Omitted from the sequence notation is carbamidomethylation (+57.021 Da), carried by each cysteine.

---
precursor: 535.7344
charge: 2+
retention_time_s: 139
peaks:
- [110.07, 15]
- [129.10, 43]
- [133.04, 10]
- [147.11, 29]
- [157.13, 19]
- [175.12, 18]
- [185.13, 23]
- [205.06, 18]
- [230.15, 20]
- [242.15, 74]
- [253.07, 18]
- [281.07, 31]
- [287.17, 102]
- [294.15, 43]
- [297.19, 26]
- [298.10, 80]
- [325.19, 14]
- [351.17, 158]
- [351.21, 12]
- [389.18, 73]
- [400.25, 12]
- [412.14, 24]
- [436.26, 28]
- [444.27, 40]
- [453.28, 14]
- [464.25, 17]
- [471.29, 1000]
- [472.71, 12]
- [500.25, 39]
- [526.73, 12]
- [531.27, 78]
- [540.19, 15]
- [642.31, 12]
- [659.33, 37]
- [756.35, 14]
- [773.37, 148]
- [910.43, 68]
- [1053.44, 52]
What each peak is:
175.12  y1 +R
531.27  y4 +PCV
659.33  y5 +Q
773.37  y6 +N
910.43  y7 +H
298.10  b2 +CH
412.14  b3 +N
540.19  b4 +Q
133.04  a1
526.73  precursor-H2O^2
110.07  immonium H
Match: CHNQPCVR
How sure: high
Modifications: only the fixed ones
Formula: C41H67N17O13S2
Monoisotopic mass: 1069.4546 Da
Mass error: -0.3 ppm
Intensity explained: 21%
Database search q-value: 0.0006
Stretches of unproven order: P5-V7

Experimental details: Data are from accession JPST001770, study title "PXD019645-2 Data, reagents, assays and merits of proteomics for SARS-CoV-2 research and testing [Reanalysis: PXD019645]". The peptides result from digestion with trypsin. MS/MS acquired on Orbitrap Fusion Lumos.